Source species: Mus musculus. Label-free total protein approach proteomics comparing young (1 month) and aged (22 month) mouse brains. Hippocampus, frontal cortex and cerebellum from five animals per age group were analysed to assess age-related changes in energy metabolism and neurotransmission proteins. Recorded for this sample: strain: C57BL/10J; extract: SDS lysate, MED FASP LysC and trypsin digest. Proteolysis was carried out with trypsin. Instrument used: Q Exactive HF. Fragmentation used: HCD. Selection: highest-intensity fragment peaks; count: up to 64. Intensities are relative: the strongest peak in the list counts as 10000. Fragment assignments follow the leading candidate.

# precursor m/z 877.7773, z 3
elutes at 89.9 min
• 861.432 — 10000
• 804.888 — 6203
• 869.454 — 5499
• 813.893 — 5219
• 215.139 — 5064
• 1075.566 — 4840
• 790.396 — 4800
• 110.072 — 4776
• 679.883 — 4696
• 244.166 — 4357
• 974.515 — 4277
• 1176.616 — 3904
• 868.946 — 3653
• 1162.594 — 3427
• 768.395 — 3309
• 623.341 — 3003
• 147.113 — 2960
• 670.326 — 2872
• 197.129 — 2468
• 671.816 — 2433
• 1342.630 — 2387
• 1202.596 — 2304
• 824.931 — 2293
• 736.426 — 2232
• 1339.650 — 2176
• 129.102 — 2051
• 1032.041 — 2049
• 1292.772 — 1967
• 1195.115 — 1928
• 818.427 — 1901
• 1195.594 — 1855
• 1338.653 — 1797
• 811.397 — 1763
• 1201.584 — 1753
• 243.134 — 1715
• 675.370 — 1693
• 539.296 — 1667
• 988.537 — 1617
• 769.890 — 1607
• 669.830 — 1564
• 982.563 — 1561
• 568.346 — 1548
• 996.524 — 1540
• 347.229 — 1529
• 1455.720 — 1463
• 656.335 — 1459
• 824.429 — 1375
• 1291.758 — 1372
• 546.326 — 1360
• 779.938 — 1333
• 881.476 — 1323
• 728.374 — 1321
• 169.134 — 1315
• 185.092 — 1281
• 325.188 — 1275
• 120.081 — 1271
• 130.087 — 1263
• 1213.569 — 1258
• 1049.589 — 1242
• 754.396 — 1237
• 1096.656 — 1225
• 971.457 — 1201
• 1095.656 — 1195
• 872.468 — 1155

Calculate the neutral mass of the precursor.
Take the m/z, subtract 1.00728, multiply what remains by 3, and you get 2630.310 Da.

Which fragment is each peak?
147.11 (y1 +K) | 347.23 (y3 +SL) | 546.33 (y5 +AQ) | 675.37 (y6 +E) | 790.40 (y7 +D) | 861.43 (y8 +A) | 974.52 (y9 +L) | 1075.57 (y10 +T) | 1176.62 (y11 +T) | 1195.12 (y21^2) | 243.13 (b2 +EI) | 1213.57 (b10) | 1342.63 (b11 +E) | 671.82 (b11^2) | 1455.72 (b12 +L) | 129.10 (y1-H2O) | 130.09 (y1-NH3) | 769.89 (b13-H2O^2) | 215.14 (a2)

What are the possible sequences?
EISELRQQNDELTTLADEAQSLK
Confidence: 99%
Next best: n/a

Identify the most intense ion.
The peak at m/z 861.432 comes from y8, that is, the last 8 residues (ADEAQSLK), charge 1+.